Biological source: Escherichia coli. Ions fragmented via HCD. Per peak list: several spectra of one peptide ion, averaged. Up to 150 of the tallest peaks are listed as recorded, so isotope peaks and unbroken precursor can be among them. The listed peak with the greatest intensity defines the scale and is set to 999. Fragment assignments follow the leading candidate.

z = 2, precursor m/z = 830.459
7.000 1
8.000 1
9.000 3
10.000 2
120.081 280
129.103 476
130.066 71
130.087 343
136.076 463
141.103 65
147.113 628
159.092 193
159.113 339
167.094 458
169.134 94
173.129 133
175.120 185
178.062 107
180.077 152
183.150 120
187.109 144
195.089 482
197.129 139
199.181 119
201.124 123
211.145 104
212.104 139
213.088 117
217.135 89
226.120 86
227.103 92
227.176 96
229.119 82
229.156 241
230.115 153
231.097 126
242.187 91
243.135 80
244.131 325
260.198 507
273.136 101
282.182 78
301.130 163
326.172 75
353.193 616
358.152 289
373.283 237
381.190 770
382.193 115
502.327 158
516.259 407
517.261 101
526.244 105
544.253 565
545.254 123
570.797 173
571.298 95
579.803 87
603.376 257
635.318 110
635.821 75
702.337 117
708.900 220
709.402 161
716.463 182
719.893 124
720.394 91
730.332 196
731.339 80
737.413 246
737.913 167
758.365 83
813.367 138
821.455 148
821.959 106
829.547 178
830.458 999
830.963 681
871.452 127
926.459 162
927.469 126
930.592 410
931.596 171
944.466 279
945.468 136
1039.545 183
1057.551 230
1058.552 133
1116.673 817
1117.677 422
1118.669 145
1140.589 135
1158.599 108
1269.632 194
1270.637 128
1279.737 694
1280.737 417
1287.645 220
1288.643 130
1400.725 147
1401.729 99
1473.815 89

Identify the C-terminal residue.
K = lysine.

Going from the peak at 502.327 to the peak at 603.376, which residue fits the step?
The difference is 101.049, which corresponds to threonine (T), residue mass 101.048.

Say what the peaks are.
ion	m/z
p++	830.458
y9+	1116.673
b4+	381.190
y10+	1279.737
p++ 13C	830.963
y1+	147.113
a4+	353.193
b5+	544.253
y2+	260.198
int(GH)	195.089
y1-H2O+	129.103
immonium Y	136.076
int(GH-CO)	167.094
y9+ 13C	1117.677
y10+ 13C	1280.737
y8+	930.592
a5+	516.259
y1-NH3+	130.087
a2+	159.113
b3+	244.131
int(GHY)	358.152
b8+	944.466
y5+	603.376
y12++	737.413
y3+	373.283
b9+	1057.551
b11+	1287.645
y11++	708.900
b6+	730.332
b11-H2O+	1269.632
immonium W	159.092
b9-H2O+	1039.545
y6+	716.463
b10-H2O++	570.797
y8+ 13C	931.596
y12++ 13C	737.913
int(HY)	301.130
b8-H2O+	926.459
y11++ 13C	709.402
y4+	502.327
p-H2O++	821.455
b12+	1400.725
y9+ 13C2	1118.669
b2+	187.109
b7-H2O+	813.367
b8+ 13C	945.468
b10-H2O+	1140.589
b9+ 13C	1058.552
b11+ 13C	1288.643
b11-H2O+ 13C	1270.637
int(TE)	231.097
b8-H2O+ 13C	927.469
b5+ 13C	545.254
int(LL-CO)	199.181
a6+	702.337
int(TE-H2O)	213.088
b4+ 13C	382.193
b11-H2O++	635.318
b10+	1158.599
p-H2O++ 13C	821.959
b5-H2O+	526.244
a5+ 13C	517.261
int(HY-CO)	273.136
b12+ 13C	1401.729
int(LL)	227.176
b10-H2O++ 13C	571.298
y2-H2O+	242.187
y12+	1473.815
b10++	579.803
b3-H2O+	226.120
b6+ 13C	731.339
int(EL)	243.135
b11-H2O++ 13C	635.821

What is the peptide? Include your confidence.
SVGHYWTLLTELLK
Match confidence: very strong